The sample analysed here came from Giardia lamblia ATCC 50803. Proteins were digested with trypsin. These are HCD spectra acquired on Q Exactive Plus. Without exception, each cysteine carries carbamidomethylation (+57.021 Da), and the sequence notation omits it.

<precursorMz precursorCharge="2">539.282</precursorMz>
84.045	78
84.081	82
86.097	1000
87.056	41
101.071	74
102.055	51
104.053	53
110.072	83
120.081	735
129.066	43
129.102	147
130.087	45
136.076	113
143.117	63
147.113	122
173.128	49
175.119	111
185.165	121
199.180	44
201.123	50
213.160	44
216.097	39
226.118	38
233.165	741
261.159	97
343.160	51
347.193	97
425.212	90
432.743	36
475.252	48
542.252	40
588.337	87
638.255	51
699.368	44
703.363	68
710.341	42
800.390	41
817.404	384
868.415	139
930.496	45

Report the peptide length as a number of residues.
It has 9 residues.

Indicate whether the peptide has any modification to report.
No.

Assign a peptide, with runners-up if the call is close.
#1 FINDLQAEK | near certain, 99%

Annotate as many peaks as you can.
{"84.045": "imm E-H2O", "84.081": "imm K-NH3", "86.097": "imm L/I", "87.056": "imm N", "101.071": "imm Q", "102.055": "imm E", "120.081": "imm F", "129.102": "y1-H2O", "130.087": "y1-NH3", "147.113": "y1", "233.165": "a2", "261.159": "b2", "343.160": "IND internal", "347.193": "y3", "475.252": "y4", "588.337": "y5", "703.363": "y6", "817.404": "y7", "930.496": "y8"}

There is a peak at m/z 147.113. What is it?
mz=147.113; ion=y1; description=the last residue (K), charge 1+

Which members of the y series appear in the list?
y1, y3, y4, y5, y6, y7 and y8.